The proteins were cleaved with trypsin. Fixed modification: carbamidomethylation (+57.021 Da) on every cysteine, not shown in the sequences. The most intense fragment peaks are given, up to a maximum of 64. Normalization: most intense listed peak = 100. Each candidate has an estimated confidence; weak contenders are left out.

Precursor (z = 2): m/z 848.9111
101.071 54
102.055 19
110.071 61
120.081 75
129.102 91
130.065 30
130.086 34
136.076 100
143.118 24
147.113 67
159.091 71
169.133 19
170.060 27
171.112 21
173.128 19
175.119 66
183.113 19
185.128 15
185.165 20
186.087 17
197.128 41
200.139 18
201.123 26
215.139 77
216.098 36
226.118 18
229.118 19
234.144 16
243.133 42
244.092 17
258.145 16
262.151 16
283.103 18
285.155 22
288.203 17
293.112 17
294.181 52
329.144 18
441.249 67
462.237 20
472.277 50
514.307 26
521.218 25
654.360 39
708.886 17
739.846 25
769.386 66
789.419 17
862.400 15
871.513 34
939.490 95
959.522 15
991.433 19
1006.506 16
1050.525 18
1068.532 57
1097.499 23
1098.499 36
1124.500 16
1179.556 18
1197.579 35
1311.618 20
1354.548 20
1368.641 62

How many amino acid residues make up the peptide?
It has 15 residues.

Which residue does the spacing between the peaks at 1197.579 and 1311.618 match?
gap=114.039; residue=asparagine (N); residue mass=114.043

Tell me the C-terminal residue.
K, lysine.

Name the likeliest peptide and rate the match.
ISQGNEEGIDNVFFK
Estimated confidence: firm, 99%
Alternatives: none found

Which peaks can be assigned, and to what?
* 939.490 = y8
* 129.102 = y1-H2O
* 120.081 = immonium F
* 147.113 = y1
* 441.249 = y3
* 769.386 = y6
* 1368.641 = y12
* 1068.532 = y9
* 101.071 = immonium Q
* 294.181 = y2
* 654.360 = y5
* 1197.579 = y10
* 130.086 = y1-NH3
* 201.123 = b2
* 739.846 = y13-H2O^2+
* 1311.618 = y11
* 183.113 = b2-H2O
* 102.055 = immonium E
* 173.128 = a2
* 1050.525 = y9-H2O
* 1179.556 = y10-H2O
* 329.144 = int. DNV

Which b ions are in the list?
b2.